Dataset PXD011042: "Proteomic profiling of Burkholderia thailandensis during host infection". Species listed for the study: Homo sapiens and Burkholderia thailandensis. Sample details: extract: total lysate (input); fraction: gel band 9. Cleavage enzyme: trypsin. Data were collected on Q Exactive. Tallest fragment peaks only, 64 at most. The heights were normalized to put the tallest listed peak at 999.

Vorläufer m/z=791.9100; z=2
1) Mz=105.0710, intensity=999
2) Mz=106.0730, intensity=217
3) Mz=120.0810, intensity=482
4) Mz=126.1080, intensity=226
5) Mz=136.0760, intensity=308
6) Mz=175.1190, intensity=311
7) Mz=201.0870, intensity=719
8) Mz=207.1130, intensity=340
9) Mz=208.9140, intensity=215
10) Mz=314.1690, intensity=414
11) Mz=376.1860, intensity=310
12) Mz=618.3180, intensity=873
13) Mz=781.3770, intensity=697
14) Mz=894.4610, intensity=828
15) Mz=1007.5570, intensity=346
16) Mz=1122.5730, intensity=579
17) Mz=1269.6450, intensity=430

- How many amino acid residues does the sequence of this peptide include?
  14 residues long.

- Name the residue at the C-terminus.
  Arginine, R.

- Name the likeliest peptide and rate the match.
  EAIFDILYGEGISR
Confidence: firm, 99%
Other possibilities: none

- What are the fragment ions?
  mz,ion
175.1190,y1
618.3180,y6
781.3770,y7
894.4610,y8
1007.5570,y9
1122.5730,y10
1269.6450,y11
201.0870,b2
314.1690,b3
376.1860,int. IFD
120.0810,imm F
136.0760,imm Y

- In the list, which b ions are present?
  b2 and b3.

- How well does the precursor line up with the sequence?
  Expected m/z 791.9092; deviation +1.0 ppm.

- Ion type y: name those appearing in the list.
  y1, y6, y7, y8, y9, y10 and y11.

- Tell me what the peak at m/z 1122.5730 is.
  The peak at m/z 1122.5730 comes from y10, that is, the last 10 residues (DILYGEGISR), charge 1+.